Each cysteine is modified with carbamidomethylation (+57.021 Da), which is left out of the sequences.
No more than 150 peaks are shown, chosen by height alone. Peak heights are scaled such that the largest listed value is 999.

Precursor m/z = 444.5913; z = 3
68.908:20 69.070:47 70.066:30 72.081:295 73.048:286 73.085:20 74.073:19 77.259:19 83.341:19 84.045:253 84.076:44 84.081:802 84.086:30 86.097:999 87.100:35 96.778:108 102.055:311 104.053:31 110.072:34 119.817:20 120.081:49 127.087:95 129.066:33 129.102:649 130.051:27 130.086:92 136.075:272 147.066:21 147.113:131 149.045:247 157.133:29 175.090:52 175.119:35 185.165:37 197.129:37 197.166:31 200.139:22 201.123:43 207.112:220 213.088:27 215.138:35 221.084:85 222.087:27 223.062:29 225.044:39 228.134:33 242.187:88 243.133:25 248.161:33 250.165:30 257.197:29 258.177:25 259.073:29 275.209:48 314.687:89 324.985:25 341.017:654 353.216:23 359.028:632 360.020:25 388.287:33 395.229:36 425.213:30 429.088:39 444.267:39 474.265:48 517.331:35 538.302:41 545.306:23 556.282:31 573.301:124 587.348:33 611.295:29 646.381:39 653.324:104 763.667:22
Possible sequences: {"KIAMEIEELKK": "99%"}
Modified residues: none; Chemical formula: C59H106N14O18S; Calculated mass: 1330.7530 Da; Precursor error: -0.7 ppm; Matched intensity: 47%; Backbone bonds with an ion: 7 of 10; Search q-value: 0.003; Protein match: Septum site-determining protein DivIVA (divIVA, P71021); Protein positions: 113-123; Species: Bacillus subtilis; Measured neutral mass: 1330.752 Da; Stretches of unproven order: K1-I2, A3-E5
Peak annotations: 84.045: imm(E-H2O); 84.081: imm(K-NH3); 86.097: imm(L/I); 87.100: imm(L/I) isotope; 102.055: imm(E); 104.053: imm(M); 129.102: y1-H2O; 130.086: y1-NH3; 147.113: y1; 242.187: b2; 250.165: y4-H2O++; 257.197: y2-H2O; 258.177: y2-NH3; 275.209: y2; 314.687: y5-H2O++; 388.287: y3; 517.331: y4; 556.282: b5-NH3; 573.301: b5; 646.381: y5

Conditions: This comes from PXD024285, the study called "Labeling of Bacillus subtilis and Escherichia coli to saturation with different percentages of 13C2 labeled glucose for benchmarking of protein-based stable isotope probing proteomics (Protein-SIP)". Species in the dataset: Escherichia coli and Bacillus subtilis subsp. subtilis 6051-HGW. Experimental condition: strain: ATCC 6051; material: cells; medium: Bacillus minimal medium with glucose; treatment: glucose-2-13C labeling; dose: 0% 13C2 glucose (natural abundance). The protease used was trypsin. Peptides were fragmented with HCD and the spectra were recorded on Q Exactive Plus.